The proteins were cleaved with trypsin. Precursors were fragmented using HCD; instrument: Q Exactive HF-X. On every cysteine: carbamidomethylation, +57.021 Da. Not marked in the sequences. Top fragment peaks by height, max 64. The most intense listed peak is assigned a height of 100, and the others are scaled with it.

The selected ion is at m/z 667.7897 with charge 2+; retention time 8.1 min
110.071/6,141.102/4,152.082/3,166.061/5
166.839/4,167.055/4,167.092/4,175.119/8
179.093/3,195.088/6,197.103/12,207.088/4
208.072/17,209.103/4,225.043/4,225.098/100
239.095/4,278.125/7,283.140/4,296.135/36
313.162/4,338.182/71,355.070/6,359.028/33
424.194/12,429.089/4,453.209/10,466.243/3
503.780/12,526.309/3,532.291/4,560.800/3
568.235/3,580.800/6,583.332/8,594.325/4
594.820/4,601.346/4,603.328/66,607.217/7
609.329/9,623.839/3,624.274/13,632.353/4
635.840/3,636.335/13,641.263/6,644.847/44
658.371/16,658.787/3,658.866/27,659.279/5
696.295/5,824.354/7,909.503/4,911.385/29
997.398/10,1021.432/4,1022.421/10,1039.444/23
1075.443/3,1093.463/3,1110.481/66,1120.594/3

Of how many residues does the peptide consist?
11 amino acid residues.

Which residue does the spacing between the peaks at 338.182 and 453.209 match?
They sit 115.027 apart, and that matches aspartate (D) (residue mass 115.027).

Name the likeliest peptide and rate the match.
{"SHAQSQQDDYR": "secure, 99%"}

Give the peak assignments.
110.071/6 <Imm-H>,141.102/4 <?>,152.082/3 <?>,166.061/5 <?>
166.839/4 <?>,167.055/4 <?>,167.092/4 <?>,175.119/8 <y1>
179.093/3 <?>,195.088/6 <?>,197.103/12 <a2>,207.088/4 <b2-H2O>
208.072/17 <?>,209.103/4 <internal HA>,225.043/4 <?>,225.098/100 <b2>
239.095/4 <?>,278.125/7 <b3-H2O>,283.140/4 <?>,296.135/36 <b3>
313.162/4 <?>,338.182/71 <y2>,355.070/6 <?>,359.028/33 <?>
424.194/12 <b4>,429.089/4 <?>,453.209/10 <y3>,466.243/3 <?>
503.780/12 <?>,526.309/3 <?>,532.291/4 <?>,560.800/3 <?>
568.235/3 <y4>,580.800/6 <?>,583.332/8 <?>,594.325/4 <?>
594.820/4 <?>,601.346/4 <?>,603.328/66 <?>,607.217/7 <?>
609.329/9 <?>,623.839/3 <?>,624.274/13 <y10^2>,632.353/4 <?>
635.840/3 <?>,636.335/13 <?>,641.263/6 <?>,644.847/44 <?>
658.371/16 <?>,658.787/3 <parent-H2O^2>,658.866/27 <?>,659.279/5 <parent-NH3^2>
696.295/5 <y5>,824.354/7 <y6>,909.503/4 <?>,911.385/29 <y7>
997.398/10 <b9>,1021.432/4 <y8-H2O>,1022.421/10 <y8-NH3>,1039.444/23 <y8>
1075.443/3 <?>,1093.463/3 <y9-NH3>,1110.481/66 <y9>,1120.594/3 <?>

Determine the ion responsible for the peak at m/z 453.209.
The peak at m/z 453.209 is the ion y3, which here means the last 3 residues (DYR), charge 1+.

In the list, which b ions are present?
b2, b3, b4 and b9.

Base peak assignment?
The ion b2 gives the peak at m/z 225.098; it corresponds to the first 2 residues (SH), charge 1+.